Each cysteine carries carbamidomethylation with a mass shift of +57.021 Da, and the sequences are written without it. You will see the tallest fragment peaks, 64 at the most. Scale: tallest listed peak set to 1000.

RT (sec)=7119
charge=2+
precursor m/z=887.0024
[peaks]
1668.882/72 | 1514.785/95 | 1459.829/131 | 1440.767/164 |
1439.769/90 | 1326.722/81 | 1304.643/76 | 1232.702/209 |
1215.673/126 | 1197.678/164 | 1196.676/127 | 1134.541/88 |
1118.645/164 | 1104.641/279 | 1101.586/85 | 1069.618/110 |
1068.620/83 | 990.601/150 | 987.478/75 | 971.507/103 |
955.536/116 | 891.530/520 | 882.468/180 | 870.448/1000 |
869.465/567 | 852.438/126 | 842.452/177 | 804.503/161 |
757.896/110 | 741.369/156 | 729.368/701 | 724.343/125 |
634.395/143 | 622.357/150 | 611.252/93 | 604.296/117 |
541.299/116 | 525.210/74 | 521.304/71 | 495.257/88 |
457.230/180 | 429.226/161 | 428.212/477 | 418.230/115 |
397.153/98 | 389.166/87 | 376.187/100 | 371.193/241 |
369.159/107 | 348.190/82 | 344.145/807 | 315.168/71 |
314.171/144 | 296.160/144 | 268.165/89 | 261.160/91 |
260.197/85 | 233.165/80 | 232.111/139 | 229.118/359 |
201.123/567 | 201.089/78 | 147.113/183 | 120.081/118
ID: [Acetyl]-ASLGGLQNVSGINFLIK, firm
Mods: acetylation on the N-terminus
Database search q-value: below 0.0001
Order not fixed by the main ion series: A1-S2, G11-I12, N13-L15
Marked peaks: y1 (147.113) | y2 (260.197) | y5 (634.395) | y7 (804.503) | y8 (891.530) | y9 (990.601) | y10 (1104.641) | y11 (1232.702) | y14 (1459.829) | b2 (201.089) | b3 (314.171) | b4 (371.193) | b5 (428.212) | b6 (541.299) | b9 (882.468) | y11-NH3 (1215.673) | b3-H2O (296.160) | int(SLGG) (315.168) | F immonium (120.081)
Another precursor seems to contribute: DLDIFLSSVDINEGALLLPHFNSK [z=3] - b2 (229.118) | b3 (344.145) | y3 (348.190) | b4 (457.230) | y4 (495.257) | b5 (604.296) | y6 (729.368) | y7 (842.452) | y8 (955.536) | y9 (1068.620) | y11 (1196.676) | y13 (1439.769)

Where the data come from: Sample details: material: tempeh; extract: SDS lysate, S-Trap tryptic peptides. The peptides come from proteins digested with trypsin. Fragmentation by HCD; spectra measured on Orbitrap Exploris 480.